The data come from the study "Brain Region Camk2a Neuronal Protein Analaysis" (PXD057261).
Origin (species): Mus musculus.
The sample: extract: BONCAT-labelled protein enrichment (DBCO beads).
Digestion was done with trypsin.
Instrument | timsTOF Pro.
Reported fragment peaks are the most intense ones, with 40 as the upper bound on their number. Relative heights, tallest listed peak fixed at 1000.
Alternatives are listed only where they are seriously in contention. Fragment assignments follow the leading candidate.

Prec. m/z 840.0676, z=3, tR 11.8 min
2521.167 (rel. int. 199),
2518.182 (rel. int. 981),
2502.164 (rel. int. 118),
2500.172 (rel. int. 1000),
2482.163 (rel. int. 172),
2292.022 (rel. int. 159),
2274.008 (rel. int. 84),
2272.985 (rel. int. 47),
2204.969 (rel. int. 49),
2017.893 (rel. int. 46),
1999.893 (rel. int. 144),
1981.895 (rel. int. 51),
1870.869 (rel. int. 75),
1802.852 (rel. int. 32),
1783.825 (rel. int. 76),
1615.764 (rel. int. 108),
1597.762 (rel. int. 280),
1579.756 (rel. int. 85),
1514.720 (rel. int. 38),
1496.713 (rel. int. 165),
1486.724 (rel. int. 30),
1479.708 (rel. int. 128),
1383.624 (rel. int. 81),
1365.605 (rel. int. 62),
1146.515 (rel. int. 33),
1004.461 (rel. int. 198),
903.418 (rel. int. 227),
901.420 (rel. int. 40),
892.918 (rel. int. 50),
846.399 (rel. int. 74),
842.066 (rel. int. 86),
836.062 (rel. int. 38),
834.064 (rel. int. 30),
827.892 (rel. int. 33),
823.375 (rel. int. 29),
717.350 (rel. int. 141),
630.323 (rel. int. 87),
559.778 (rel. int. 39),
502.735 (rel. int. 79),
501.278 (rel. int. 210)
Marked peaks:
y4: 501.28
y5 +E: 630.32
y6 +S: 717.35
y7 +E: 846.40
y8 +G: 903.42
y9 +T: 1004.46
y9 2+: 502.74
y20: 2204.97
y21 +S: 2292.02
y21 2+: 1146.52
b14: 1514.72
b15 +T: 1615.76
b17 2+ +GE: 901.42
b19 +SE: 2017.89
y21-H2O: 2274.01
b13-H2O: 1383.62
b14-H2O: 1496.71
b15-H2O: 1597.76
b16-H2O 2+: 827.89
b17-H2O: 1783.83
b17-NH3 2+: 892.92
b18-H2O: 1870.87
b19-H2O: 1999.89
a14: 1486.72
p-H2O 3+: 834.06
p: 2518.18
Assignment: IISSH(ox)GC(cam)KVDNSSLTGESEPQTR 0.35